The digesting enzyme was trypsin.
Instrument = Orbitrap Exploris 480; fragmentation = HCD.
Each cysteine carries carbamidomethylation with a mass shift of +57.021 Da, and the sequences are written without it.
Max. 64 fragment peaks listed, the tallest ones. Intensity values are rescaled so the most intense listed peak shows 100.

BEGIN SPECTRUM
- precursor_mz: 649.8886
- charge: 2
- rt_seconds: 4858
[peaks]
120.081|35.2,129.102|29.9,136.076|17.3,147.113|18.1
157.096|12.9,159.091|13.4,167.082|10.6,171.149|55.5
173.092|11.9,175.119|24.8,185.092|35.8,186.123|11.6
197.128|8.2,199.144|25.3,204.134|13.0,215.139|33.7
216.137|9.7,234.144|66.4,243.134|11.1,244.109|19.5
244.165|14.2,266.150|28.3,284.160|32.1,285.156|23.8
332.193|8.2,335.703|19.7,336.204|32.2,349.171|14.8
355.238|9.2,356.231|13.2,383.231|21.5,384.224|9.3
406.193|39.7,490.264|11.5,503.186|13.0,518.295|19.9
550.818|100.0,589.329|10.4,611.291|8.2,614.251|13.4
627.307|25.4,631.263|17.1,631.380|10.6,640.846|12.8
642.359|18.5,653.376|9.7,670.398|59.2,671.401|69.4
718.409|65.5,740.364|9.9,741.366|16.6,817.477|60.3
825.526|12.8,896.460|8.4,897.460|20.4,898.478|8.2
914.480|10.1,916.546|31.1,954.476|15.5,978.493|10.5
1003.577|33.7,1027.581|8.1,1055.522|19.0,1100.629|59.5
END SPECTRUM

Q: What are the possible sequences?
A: VVPSVVSISVQGK (confidence 99%)

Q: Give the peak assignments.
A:
y1 +K	147.113
y2 +G	204.134
y3 +Q	332.193
y5 +SV	518.295
y6 +I	631.380
y7 +S	718.409
y8 +V	817.477
y9 +V	916.546
y10 +S	1003.577
y11 +P	1100.629
y11 2+	550.818
b2 +VV	199.144
b4 +PS	383.231
y1-H2O	129.102
y2-H2O	186.123
a2	171.149
internal VPS-H2O	266.150
internal VPS	284.160
internal VQG	285.156